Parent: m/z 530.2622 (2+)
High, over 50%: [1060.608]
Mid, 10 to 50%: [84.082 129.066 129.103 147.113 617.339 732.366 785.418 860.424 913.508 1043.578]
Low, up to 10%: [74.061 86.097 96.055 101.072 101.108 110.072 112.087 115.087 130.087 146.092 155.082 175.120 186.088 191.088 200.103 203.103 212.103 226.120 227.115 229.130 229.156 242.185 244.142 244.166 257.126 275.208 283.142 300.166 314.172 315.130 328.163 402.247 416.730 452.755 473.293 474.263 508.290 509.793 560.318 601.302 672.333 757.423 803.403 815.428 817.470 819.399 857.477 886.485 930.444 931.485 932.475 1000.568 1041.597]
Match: GAAGADGSAGAVR
Posterior probability: 99%
PTMs: none
Elemental formula: C41H70N16O17
Matched intensity: 28%
Cleavages seen: 8 of 12
Order not fixed by the main ion series: G1-A2, S8-A9, G10-V12
Matched peaks: 101.072 is a2; 112.087 is imm(R-NH3); 129.066 is b2; 175.120 is y1; 200.103 is b3; 229.130 is a4; 257.126 is b4; 300.166 is y7-H2O^2; 315.130 is AGAD internal; 328.163 is b5; 402.247 is y4; 560.318 is y6; 617.339 is y7; 732.366 is y8; 803.403 is y9; 860.424 is y10

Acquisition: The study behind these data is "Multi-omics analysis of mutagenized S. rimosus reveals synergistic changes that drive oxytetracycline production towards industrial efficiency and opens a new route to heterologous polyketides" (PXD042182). Sample from Streptomyces rimosus subsp. rimosus. Conditions of this sample: material: cells. Proteins were cut into peptides with trypsin. Spectra from Q Exactive HF. Charge deconvolution was applied to those fragments whose charge was readable.